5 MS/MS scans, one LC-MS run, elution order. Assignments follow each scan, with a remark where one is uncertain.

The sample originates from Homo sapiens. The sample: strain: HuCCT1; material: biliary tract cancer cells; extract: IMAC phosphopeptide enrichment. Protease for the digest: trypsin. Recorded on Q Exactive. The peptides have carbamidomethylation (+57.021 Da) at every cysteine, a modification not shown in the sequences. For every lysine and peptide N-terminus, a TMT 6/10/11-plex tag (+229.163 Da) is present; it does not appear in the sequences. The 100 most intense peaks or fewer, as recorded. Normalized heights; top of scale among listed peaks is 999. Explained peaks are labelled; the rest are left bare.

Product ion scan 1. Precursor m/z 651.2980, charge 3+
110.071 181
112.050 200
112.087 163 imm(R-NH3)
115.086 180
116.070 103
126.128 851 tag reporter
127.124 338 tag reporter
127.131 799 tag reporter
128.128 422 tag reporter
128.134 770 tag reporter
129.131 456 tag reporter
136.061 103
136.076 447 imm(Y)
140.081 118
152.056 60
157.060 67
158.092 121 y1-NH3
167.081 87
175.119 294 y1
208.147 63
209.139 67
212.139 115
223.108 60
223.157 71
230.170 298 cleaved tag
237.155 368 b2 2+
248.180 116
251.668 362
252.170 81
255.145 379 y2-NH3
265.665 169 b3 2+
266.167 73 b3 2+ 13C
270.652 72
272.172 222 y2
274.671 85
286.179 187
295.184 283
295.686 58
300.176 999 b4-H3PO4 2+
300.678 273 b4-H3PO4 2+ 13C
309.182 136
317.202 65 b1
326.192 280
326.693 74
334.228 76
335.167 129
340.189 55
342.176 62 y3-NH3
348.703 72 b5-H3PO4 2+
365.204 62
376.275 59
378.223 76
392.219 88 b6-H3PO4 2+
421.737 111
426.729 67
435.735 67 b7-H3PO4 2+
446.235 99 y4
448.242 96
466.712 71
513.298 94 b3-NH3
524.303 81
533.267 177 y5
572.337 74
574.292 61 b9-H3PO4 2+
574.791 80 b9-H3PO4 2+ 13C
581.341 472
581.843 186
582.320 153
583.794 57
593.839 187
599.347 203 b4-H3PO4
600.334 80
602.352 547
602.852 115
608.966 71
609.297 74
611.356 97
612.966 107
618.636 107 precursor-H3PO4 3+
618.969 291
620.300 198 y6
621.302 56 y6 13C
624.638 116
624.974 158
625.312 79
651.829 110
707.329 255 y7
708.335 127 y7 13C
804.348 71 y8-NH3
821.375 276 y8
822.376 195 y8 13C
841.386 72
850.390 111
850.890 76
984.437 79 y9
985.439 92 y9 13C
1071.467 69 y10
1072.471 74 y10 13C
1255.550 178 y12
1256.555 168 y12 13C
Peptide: SRGS(+79.97)PSSYNSSSSSPR, 0.99
Modifications: phosphorylation on S4
Formula: C72[13C]4H124N24[15N]O33P
Backbone bonds with an ion: 13 of 15
Source protein: Epsin-3 (EPN3, Q9H201)
Organism: Homo sapiens

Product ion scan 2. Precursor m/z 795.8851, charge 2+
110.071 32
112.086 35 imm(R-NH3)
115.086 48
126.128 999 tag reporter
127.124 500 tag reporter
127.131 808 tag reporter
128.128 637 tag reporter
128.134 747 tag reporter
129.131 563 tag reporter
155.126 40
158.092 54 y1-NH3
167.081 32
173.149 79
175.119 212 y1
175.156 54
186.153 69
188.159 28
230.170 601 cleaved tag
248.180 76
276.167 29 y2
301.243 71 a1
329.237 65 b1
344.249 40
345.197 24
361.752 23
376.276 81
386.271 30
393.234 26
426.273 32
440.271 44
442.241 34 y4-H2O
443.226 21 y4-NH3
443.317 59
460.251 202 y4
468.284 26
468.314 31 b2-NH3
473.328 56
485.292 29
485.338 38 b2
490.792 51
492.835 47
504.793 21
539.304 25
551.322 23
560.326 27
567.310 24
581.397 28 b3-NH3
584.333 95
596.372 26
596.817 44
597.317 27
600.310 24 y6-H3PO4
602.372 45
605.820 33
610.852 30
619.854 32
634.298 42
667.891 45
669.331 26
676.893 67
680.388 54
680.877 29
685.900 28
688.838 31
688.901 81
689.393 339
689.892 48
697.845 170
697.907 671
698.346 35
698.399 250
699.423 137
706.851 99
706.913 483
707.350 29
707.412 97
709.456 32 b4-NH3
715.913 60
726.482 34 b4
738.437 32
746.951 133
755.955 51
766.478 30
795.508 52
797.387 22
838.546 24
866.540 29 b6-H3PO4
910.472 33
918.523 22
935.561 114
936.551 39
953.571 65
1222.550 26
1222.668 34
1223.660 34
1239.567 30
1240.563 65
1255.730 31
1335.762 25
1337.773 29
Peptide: VRLQS(+79.97)AS(+79.97)PSTR, 0.80; else VRLQS(+79.97)ASPS(+79.97)TR, 0.05
Source protein: Collagen alpha-1(XVII) chain (COL17A1, Q9UMD9)
Organism: Homo sapiens

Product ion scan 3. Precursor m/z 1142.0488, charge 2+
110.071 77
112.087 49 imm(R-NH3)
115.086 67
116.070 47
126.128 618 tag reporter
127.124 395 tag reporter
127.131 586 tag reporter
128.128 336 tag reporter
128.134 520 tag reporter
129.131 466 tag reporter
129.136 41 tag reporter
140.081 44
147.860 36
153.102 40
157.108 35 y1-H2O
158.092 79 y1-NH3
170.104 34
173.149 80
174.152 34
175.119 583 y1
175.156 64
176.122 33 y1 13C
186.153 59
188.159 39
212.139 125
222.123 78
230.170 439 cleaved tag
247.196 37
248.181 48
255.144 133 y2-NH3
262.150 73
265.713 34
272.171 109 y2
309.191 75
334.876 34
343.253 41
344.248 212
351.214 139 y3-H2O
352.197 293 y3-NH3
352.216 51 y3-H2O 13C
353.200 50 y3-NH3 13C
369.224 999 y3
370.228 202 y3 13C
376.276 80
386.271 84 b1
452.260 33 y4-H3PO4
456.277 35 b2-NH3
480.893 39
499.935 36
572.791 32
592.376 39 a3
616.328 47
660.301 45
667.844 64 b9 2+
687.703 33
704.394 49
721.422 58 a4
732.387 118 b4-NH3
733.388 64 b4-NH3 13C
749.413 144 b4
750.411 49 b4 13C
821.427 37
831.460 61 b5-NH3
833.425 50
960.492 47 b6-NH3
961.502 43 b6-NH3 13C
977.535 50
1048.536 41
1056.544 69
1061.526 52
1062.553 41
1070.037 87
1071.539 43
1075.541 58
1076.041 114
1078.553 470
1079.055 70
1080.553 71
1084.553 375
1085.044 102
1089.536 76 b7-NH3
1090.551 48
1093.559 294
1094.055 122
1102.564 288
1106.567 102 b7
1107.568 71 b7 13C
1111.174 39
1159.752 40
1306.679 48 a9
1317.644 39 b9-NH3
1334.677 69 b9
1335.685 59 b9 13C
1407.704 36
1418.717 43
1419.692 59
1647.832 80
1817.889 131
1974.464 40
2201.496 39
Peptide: RSFEVEEVETPNST(+79.97)PPR, 0.90; else RSFEVEEVETPNS(+79.97)TPPR, 0.05
Modifications: phosphorylation on T14
Formula: C92[13C]4H153N25[15N]O36P
Backbone bonds with an ion: 7 of 16
Source protein: Septin-9 (SEPTIN9, Q9UHD8)
Organism: Homo sapiens

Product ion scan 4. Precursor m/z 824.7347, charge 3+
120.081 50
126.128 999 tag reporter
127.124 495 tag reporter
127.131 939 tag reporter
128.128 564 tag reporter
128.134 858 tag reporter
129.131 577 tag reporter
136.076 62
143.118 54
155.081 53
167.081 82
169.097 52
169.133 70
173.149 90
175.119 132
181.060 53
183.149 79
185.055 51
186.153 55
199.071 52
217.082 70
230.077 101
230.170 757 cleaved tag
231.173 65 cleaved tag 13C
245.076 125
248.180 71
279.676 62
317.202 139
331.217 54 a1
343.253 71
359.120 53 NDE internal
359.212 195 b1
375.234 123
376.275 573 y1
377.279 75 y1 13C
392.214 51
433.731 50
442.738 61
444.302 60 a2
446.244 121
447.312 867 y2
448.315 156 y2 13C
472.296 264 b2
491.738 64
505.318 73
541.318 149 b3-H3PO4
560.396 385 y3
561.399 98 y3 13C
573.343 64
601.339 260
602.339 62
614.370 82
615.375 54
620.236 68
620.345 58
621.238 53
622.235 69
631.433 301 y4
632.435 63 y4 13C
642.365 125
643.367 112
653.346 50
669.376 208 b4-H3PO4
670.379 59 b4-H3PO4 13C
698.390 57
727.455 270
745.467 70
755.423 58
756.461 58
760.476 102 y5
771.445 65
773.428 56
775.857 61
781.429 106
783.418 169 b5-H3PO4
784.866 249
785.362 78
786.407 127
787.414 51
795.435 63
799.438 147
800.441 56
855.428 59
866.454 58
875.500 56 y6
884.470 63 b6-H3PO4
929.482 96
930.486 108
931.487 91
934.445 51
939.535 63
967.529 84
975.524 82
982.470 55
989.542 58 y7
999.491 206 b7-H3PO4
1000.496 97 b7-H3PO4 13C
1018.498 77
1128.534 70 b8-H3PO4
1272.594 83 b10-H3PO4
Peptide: ELS(+79.97)QNTDESGLNDEAIAK, 0.98
Modifications: phosphorylation on S3
Formula: C94[13C]8H169N24[15N]2O42P
Backbone bonds with an ion: 9 of 17
Source protein: Replication factor C subunit 1 (RFC1, P35251)
Organism: Homo sapiens

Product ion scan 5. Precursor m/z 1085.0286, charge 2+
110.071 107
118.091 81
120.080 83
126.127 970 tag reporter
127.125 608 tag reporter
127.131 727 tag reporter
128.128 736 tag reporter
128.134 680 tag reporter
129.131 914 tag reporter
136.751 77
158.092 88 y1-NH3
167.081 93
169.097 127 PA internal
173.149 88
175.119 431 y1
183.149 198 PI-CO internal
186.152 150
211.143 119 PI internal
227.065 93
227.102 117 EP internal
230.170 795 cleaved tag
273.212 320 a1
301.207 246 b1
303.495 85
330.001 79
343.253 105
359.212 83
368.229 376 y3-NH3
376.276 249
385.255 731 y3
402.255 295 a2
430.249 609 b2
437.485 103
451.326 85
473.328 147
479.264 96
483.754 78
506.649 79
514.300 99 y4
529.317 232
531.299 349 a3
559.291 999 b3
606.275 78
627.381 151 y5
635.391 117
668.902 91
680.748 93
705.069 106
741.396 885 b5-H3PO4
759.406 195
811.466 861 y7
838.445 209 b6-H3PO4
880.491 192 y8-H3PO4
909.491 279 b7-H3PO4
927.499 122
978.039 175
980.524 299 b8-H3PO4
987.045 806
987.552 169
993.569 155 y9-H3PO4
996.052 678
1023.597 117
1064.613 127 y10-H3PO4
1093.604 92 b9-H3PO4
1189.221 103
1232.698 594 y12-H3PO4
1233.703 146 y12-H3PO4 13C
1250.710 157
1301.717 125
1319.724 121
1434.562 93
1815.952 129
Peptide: AEELS(+79.97)PAALS(+79.97)PSLEPIR, 0.98
Modifications: phosphorylation on S5 and phosphorylation on S10
Formula: C86[13C]4H152N21[15N]O35P2
Backbone bonds with an ion: 8 of 16
Source protein: Rho guanine nucleotide exchange factor 5 (ARHGEF5, Q12774)
Organism: Homo sapiens